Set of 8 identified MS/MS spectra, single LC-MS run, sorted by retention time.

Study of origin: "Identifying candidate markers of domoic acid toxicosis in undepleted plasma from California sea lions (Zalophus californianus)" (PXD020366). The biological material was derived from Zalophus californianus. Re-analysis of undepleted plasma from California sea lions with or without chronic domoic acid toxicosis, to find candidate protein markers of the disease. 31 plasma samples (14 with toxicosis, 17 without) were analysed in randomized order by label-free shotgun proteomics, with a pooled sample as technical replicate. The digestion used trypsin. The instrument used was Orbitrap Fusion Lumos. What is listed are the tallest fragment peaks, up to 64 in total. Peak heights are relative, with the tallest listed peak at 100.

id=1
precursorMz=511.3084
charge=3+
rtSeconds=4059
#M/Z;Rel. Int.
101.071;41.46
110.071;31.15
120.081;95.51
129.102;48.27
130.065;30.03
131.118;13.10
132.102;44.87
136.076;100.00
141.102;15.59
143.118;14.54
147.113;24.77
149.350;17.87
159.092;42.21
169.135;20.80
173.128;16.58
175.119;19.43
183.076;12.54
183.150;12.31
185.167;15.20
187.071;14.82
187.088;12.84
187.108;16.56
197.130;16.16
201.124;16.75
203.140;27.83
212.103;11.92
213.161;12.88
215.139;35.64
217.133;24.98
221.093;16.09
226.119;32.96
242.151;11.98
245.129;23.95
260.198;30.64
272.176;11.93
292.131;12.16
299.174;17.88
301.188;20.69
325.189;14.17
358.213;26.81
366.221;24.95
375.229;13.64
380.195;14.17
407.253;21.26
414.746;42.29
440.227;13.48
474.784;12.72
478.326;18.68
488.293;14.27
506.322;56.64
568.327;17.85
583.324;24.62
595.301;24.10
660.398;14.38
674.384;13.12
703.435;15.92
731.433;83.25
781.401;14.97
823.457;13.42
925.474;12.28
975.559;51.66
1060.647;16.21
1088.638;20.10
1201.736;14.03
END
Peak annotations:
| m/z | ion |
|---|---|
| 132.102 | y1 +L |
| 203.140 | y2 +A |
| 407.253 | b3 +RHL |
| 506.322 | b4 +V |
| 660.398 | b6 +PG |
| 731.433 | b7 +A |
| 366.221 | b7++ |
| 414.746 | b8++ +P |
| 975.559 | b9 +F |
| 1088.638 | b10 +L |
| 1201.736 | b11 +L |
| 478.326 | a4 |
| 703.435 | a7 |
| 1060.647 | a10 |
| 226.119 | internal PGA |
| 325.189 | internal VPGA |
| 358.213 | internal PFL |
| 583.324 | internal PGAPFL |
| 101.071 | Imm-Q |
| 110.071 | Imm-H |
| 120.081 | Imm-F |
Possible peptides: {"RHLVPGAPFLLQAL": 0.99}
Formula: C73H118N20O16 | Explained intensity: 45% | Species: Zalophus californianus

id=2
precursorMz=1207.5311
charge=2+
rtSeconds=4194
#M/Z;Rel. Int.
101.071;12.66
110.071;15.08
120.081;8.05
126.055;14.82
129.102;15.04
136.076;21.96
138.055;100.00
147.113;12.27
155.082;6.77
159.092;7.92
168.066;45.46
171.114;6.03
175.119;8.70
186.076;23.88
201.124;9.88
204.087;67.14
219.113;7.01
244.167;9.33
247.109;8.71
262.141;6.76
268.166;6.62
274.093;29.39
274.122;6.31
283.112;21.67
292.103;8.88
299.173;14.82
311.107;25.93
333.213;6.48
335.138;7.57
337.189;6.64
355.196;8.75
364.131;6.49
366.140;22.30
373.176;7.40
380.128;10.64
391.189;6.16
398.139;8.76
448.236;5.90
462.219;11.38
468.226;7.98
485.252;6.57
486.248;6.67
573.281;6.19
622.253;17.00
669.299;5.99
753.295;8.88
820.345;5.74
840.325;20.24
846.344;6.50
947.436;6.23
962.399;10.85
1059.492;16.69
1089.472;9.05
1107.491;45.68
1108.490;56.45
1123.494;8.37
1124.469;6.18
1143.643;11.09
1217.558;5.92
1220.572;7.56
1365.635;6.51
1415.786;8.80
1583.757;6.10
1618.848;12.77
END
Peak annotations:
| m/z | ion |
|---|---|
| 147.113 | y1 +K |
| 262.141 | y2 +D |
| 391.189 | y3 +E |
| 462.219 | y4 +A |
| 622.253 | y5 +C[Carbamidomethyl] |
| 753.295 | y6 +M |
| 840.325 | y7 +S |
| 1107.491 | y10 +PGL |
| 1220.572 | y11 +L |
| 311.107 | b2 +M[Oxidation]Y |
| 398.139 | b3 +S |
| 129.102 | y1-H2O |
| 373.176 | y3-H2O |
| 1089.472 | y10-H2O |
| 247.109 | b2-CH4SO |
| 380.128 | b3-H2O |
| 283.112 | a2 |
| 268.166 | internal LPG |
| 335.138 | internal NGY |
| 355.196 | internal GSLP |
| 120.081 | Imm-F |
| 136.076 | Imm-Y |
| 1108.490 | y10 isotope |
Possible peptides: {"M[Oxidation]YSVNGYAFGSLPGLSMC[Carbamidomethyl]AEDK as its M+1 isotope": 0.95}
Formula: C104H157N25O35S3 | Explained intensity: 38% | Species: Zalophus californianus

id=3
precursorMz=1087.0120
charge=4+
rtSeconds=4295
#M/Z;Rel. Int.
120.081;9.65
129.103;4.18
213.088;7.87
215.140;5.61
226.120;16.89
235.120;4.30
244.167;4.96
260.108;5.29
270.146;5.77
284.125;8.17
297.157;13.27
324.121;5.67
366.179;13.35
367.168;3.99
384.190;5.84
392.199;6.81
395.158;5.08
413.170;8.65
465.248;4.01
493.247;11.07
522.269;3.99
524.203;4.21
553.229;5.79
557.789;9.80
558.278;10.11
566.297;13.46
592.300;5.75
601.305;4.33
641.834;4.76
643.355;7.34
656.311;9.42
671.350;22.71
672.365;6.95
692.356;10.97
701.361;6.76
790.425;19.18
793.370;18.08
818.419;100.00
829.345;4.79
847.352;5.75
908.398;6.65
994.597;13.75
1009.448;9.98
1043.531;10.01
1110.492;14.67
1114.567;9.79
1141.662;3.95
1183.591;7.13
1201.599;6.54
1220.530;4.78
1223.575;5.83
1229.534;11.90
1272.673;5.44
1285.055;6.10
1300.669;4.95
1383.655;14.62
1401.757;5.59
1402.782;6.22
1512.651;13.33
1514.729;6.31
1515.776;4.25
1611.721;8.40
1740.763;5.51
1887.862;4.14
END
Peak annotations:
| m/z | ion |
|---|---|
| 392.199 | y4 |
| 493.247 | y5 +T |
| 656.311 | y6 +Y |
| 793.370 | y7 +H |
| 908.398 | y8 +D |
| 1009.448 | y9 +T |
| 1110.492 | y10 +T |
| 1223.575 | y11 +L |
| 1512.651 | y13 +EC[Carbamidomethyl] |
| 1611.721 | y14 +V |
| 1740.763 | y15 +E |
| 1229.534 | y22++ |
| 671.350 | b6 |
| 818.419 | b7 +F |
| 1043.531 | b9 +PQ |
| 522.269 | b9++ |
| 1114.567 | b10 +A |
| 557.789 | b10++ |
| 1201.599 | b11 +S |
| 601.305 | b11++ |
| 1300.669 | b12 +V |
| 701.361 | b13++ +T |
| 129.103 | y1-H2O |
| 1220.530 | y22-H2O++ |
| 1285.055 | y23-NH3++ |
| 1183.591 | b11-H2O |
| 592.300 | b11-H2O++ |
| 641.834 | b12-H2O++ |
| 692.356 | b13-H2O++ |
| 643.355 | a6 |
| 790.425 | a7 |
| 1272.673 | a12 |
| 213.088 | internal PD |
| 215.140 | internal TL |
| 226.120 | internal PQ |
| 260.108 | internal MQ |
| 284.125 | internal PDA |
| 297.157 | internal PQA |
| 384.190 | internal PQAS |
| 413.170 | internal PDAE |
| 120.081 | Imm-F |
Possible peptides: {"RDTANLFPQASVTLLMQPDAEGTFEVEC[Carbamidomethyl]LTTDHYTGGMK as its M+1 isotope": 0.98}
Formula: C187H291N49O64S3 | Explained intensity: 74% | Species: Zalophus californianus

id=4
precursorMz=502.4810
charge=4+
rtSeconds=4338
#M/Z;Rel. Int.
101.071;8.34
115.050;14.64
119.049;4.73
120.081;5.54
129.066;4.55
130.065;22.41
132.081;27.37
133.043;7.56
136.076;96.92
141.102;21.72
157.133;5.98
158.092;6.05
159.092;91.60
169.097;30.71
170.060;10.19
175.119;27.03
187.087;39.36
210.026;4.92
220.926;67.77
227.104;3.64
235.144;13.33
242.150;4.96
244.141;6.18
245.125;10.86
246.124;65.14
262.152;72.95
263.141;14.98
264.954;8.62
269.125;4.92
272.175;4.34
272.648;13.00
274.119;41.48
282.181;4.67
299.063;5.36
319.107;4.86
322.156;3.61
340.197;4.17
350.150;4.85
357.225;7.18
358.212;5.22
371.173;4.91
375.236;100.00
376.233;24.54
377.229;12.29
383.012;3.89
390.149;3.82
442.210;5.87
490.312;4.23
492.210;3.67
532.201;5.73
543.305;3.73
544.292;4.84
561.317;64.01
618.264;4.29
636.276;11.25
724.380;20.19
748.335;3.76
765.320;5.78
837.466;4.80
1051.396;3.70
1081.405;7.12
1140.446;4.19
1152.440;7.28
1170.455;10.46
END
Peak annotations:
| m/z | ion |
|---|---|
| 175.119 | y1 +R |
| 262.152 | y2 +S |
| 375.236 | y3 +L |
| 561.317 | y4 +W |
| 724.380 | y5 +Y |
| 837.466 | y6 +L |
| 274.119 | b2 +SW |
| 371.173 | b3 +P |
| 442.210 | b4 +A |
| 765.320 | b7 +IGE[Cation:Al] |
| 1170.455 | b11 |
| 158.092 | y1-NH3 |
| 244.141 | y2-H2O |
| 245.125 | y2-NH3 |
| 357.225 | y3-H2O |
| 358.212 | y3-NH3 |
| 543.305 | y4-H2O |
| 544.292 | y4-NH3 |
| 272.648 | y4-NH3++ |
| 1081.405 | b10-H2O |
| 1152.440 | b11-H2O |
| 246.124 | a2 |
| 141.102 | internal PA-CO |
| 169.097 | internal PA |
| 242.150 | internal AIG |
| 282.181 | internal PAI |
| 322.156 | internal YW-CO |
| 350.150 | internal YW |
| 133.043 | Imm-C(cam) |
| 136.076 | Imm-Y |
| 159.092 | Imm-W |
Possible peptides: {"SWPAIGEC[Carbamidomethyl]SSALYWLSR, carrying an aluminium ion in place of three protons (+23.958 Da) at an undetermined site": 0.90}
Species: Zalophus californianus

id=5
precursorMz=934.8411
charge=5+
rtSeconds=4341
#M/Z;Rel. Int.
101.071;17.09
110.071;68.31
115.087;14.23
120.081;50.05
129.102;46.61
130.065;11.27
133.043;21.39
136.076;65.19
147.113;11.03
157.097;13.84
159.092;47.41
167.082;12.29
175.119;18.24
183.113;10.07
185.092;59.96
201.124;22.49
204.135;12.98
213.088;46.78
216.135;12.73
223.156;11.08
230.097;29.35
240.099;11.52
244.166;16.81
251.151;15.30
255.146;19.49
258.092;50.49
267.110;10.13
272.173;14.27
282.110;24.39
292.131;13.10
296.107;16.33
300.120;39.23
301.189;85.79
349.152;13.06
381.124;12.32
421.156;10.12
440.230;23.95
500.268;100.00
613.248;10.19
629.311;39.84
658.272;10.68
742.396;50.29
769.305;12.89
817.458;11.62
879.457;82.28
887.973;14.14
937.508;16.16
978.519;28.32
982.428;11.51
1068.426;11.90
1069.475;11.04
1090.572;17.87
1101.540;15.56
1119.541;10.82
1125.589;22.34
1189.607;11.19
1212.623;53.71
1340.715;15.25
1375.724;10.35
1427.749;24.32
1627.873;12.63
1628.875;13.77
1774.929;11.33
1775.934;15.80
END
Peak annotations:
| m/z | ion |
|---|---|
| 175.119 | y1 +R |
| 272.173 | y2 +P |
| 500.268 | y4 +PM |
| 629.311 | y5 +E |
| 742.396 | y6 +L |
| 879.457 | y7 +H |
| 440.230 | y7++ |
| 978.519 | y8 +V |
| 1125.589 | y9 +F |
| 1212.623 | y10 +S |
| 1340.715 | y11 +K |
| 1427.749 | y12 +S |
| 1627.873 | y14 +SL |
| 1774.929 | y15 +F |
| 887.973 | y15++ |
| 937.508 | y16++ +V |
| 213.088 | b2 +DP |
| 300.120 | b3 +S |
| 1068.426 | b9 |
| 255.146 | y2-NH3 |
| 282.110 | b3-H2O |
| 185.092 | a2 |
| 183.113 | internal LS-H2O |
| 201.124 | internal LS |
| 216.135 | internal SK |
| 223.156 | internal HL-CO |
| 230.097 | internal PC[Carbamidomethyl]-CO |
| 251.151 | internal HL |
| 258.092 | internal PC[Carbamidomethyl] |
| 267.110 | internal EH |
| 292.131 | internal YQ |
| 349.152 | internal GYQ |
| 381.124 | internal C[Carbamidomethyl]YG |
| 421.156 | internal PC[Carbamidomethyl]Y |
| 769.305 | internal PC[Carbamidomethyl]YGYQ |
| 101.071 | Imm-Q |
| 110.071 | Imm-H |
| 120.081 | Imm-F |
| 133.043 | Imm-C(cam) |
| 136.076 | Imm-Y |
| 159.092 | Imm-W |
| 1628.875 | y14 isotope |
| 1775.934 | y15 isotope |
Possible peptides: {"DPSPC[Carbamidomethyl]YGYQWLSAEHEEADHTAHLVFSLSKSFVHLEPMPR as its M+2 isotope": 0.90}
Formula: C210H303N55O63S2 | Explained intensity: 77% | Species: Zalophus californianus

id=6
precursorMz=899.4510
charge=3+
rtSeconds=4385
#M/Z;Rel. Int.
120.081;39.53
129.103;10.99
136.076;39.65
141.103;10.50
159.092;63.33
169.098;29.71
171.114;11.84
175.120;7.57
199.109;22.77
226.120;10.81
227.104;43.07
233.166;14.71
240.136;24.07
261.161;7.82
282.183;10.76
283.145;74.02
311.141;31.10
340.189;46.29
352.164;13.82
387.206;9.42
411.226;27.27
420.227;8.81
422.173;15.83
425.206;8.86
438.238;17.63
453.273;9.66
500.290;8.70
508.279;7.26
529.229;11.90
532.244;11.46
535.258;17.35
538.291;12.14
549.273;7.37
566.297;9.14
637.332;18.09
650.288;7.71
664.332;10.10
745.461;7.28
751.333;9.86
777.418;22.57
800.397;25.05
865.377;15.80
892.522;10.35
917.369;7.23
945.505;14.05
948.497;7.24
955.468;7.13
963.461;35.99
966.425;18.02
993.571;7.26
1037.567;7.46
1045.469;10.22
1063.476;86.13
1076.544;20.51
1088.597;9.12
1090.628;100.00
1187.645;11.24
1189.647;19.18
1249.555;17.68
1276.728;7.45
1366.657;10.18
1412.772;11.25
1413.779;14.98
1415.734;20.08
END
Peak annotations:
| m/z | ion |
|---|---|
| 422.173 | y3 +C[Carbamidomethyl]DK |
| 535.258 | y4 +L |
| 650.288 | y5 +D |
| 751.333 | y6 +T |
| 865.377 | y7 +N |
| 966.425 | y8 +T |
| 1063.476 | y9 +P |
| 532.244 | y9++ |
| 1249.555 | y10 +W |
| 261.161 | b2 +FL |
| 500.290 | b5 +PAA |
| 1037.567 | b10 |
| 129.103 | y1-H2O |
| 1045.469 | y9-H2O |
| 1187.645 | b12-H2O |
| 233.166 | a2 |
| 240.136 | internal PAA |
| 282.183 | internal LPA |
| 340.189 | internal PEL |
| 411.226 | internal ELPA |
| 425.206 | internal PTPE |
| 438.238 | internal PAAPT |
| 508.279 | internal PELPA |
| 529.229 | internal PTNTD |
| 538.291 | internal PTPEL |
| 120.081 | Imm-F |
| 159.092 | Imm-W |
Possible peptides: {"FLPAAPTPELPAIEWPTNTDLC[Carbamidomethyl]DK": 0.90}
Formula: C123H186N28O38S | Explained intensity: 43% | Species: Zalophus californianus

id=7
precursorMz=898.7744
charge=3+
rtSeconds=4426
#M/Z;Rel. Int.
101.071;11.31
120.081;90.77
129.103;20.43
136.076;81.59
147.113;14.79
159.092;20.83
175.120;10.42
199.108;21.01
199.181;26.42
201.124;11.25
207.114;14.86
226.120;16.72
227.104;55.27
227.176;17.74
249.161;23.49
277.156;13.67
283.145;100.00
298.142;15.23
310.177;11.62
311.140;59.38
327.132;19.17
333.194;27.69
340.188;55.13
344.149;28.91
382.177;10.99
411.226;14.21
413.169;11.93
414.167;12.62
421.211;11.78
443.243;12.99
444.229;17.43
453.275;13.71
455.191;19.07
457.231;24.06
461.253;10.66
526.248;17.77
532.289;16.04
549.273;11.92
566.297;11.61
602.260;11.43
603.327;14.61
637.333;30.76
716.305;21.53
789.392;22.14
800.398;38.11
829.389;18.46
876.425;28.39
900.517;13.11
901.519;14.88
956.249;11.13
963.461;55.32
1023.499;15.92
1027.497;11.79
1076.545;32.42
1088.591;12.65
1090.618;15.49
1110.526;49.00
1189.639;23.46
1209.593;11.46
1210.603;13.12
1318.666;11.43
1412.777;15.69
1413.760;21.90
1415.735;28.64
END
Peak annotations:
| m/z | ion |
|---|---|
| 147.113 | y1 +K |
| 333.194 | y2 +W |
| 461.253 | y3 +Q |
| 532.289 | y4 +A |
| 603.327 | y5 +A |
| 789.392 | y7 +GE |
| 876.425 | y8 +S |
| 1023.499 | y9 +F |
| 1110.526 | y10 +S |
| 1209.593 | y11 +V |
| 227.176 | b2 +IL |
| 457.231 | b4 +DD |
| 129.103 | y1-H2O |
| 443.243 | y3-H2O |
| 444.229 | y3-NH3 |
| 199.181 | a2 |
| 327.132 | internal PND |
| 344.149 | internal LDD |
| 414.167 | internal SPND |
| 421.211 | internal VSFS |
| 455.191 | internal PNDQ |
| 602.260 | internal PNDQF |
| 716.305 | internal PNDQFN |
| 101.071 | Imm-Q |
| 120.081 | Imm-F |
| 159.092 | Imm-W |
| 1210.603 | y11 isotope |
Possible peptides: {"ILDDLSPNDQFNLVSFSGEAAQWK": 0.99}
Formula: C121H180N30O40 | Explained intensity: 39% | Species: Zalophus californianus

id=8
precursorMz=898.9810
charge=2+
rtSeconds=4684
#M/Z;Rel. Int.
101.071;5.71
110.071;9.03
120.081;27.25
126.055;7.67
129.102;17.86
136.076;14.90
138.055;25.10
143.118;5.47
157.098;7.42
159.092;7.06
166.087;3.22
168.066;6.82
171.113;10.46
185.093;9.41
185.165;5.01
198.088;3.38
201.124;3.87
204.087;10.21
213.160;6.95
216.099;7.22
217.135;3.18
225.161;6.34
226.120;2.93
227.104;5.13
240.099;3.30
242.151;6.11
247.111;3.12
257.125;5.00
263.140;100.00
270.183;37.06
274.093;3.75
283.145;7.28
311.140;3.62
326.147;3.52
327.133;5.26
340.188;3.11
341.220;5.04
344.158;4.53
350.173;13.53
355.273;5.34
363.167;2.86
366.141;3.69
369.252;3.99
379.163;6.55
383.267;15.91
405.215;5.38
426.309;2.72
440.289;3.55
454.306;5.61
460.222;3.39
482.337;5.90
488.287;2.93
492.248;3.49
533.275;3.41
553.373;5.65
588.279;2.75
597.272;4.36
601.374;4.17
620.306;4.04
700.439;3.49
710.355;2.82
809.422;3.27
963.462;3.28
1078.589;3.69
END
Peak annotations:
| m/z | ion |
|---|---|
| 166.087 | y1 +F |
| 263.140 | y2 +P |
| 350.173 | y3 +S |
| 171.113 | b2 +GL |
| 270.183 | b3 +V |
| 383.267 | b4 +L |
| 482.337 | b5 +V |
| 553.373 | b6 +A |
| 700.439 | b7 +F |
| 1078.589 | b10 +SQY |
| 460.222 | y4-H2O |
| 588.279 | y5-H2O |
| 143.118 | a2 |
| 355.273 | a4 |
| 157.098 | internal SP-CO |
| 185.093 | internal SP |
| 185.165 | internal LV-CO |
| 198.088 | internal SQ-H2O |
| 213.160 | internal LV |
| 216.099 | internal SQ |
| 242.151 | internal LQ |
| 257.125 | internal QQ |
| 326.147 | internal QQS-H2O |
| 344.158 | internal QQS |
| 363.167 | internal FSQ |
| 379.163 | internal SQY |
| 405.215 | internal QYL |
| 492.248 | internal SQYL |
| 533.275 | internal QYLQ |
| 101.071 | Imm-Q |
| 120.081 | Imm-F |
| 136.076 | Imm-Y |
Possible peptides: {"GLVLVAFSQYLQQSPF": 0.99}
Formula: C86H129N19O23 | Explained intensity: 65% | Species: Zalophus californianus